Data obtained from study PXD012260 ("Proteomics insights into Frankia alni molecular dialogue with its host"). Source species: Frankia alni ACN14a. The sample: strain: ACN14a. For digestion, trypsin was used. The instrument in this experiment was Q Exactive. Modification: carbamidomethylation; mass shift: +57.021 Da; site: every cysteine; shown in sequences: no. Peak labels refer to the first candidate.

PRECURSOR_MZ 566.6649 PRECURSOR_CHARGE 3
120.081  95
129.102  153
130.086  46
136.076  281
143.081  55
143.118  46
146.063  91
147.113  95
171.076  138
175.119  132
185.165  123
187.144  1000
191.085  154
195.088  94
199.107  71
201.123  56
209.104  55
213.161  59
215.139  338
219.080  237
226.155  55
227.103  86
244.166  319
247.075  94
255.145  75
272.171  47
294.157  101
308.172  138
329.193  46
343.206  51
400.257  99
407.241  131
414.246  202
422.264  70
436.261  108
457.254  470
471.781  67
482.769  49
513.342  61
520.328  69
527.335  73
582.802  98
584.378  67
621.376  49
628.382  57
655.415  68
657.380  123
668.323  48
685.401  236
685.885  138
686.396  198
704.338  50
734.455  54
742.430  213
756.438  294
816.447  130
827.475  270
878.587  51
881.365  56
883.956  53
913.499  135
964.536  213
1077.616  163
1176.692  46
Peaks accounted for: internal AA (143.08), y1 (175.12), internal VL-CO (185.17), a2 (187.14), internal GH (195.09), internal HA (209.10), internal VL (213.16), b2 (215.14), y2-NH3 (255.15), y2 (272.17), internal GHV (294.16), internal LGH (308.17), y3 (343.21), internal LGHV (407.24), y4 (414.25), b8^2 (436.26), b9^2 (471.78), y10^2 (482.77), y5 (527.34), b6 (621.38), y6 (628.38), y13^2 (657.38), y7 (685.40), y14^2 (685.89), b7 (734.46), y15^2 (742.43), y8 (756.44), y9 (827.48), y10 (964.54), y11 (1077.62), y12 (1176.69)
Match: TLLGHVLHAAGTLAAPR
Estimated confidence: firm, 99%
Other candidates: none in contention
PTMs: none
Chemical formula: C76H128N24O20
Mass error: -0.5 ppm
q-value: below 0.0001
From protein: Bifunctional protein GlmU (glmU, Q0RCC2)
Residues: 9-25
Species: Frankia alni
Precursor neutral mass: 1696.973 Da
Order not shown by the fragments: T1-L2